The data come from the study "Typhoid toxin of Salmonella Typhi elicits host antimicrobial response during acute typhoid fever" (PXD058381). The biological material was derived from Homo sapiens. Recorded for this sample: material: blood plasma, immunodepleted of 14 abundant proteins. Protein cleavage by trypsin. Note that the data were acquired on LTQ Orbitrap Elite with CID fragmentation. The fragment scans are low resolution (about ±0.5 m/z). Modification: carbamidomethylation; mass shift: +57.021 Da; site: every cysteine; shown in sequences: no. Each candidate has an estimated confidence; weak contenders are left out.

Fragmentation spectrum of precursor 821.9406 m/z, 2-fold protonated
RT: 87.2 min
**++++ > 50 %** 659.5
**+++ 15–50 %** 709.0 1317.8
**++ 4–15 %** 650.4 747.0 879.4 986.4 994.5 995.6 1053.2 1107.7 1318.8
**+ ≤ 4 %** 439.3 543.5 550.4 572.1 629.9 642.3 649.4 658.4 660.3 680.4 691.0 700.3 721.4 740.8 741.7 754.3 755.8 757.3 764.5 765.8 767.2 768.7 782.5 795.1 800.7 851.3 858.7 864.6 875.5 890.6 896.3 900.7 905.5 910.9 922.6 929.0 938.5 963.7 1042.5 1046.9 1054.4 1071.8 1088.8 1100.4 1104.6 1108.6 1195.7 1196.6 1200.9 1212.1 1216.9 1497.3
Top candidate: LLVPLLDGTECGVEK 0.99
Mass error: +1.1 ppm
Explained intensity: 57%
Backbone bonds with an ion: 6 of 14
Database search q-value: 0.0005
Protein: A disintegrin and metalloproteinase with thrombospondin motifs 13 (ADAMTS13, Q76LX8)
Position in protein: 350-364
Protein's organism: Homo sapiens
Precursor neutral mass: 1641.867 Da
Peak identities: 721.4 y6, 879.4 y8, 994.5 y9, 1107.7 y10, 1317.8 y12, 659.5 y12^2, 709.0 y13^2, 649.4 b6, 764.5 b7, 922.6 b9, 1108.6 y10 isotope, 1318.8 y12 isotope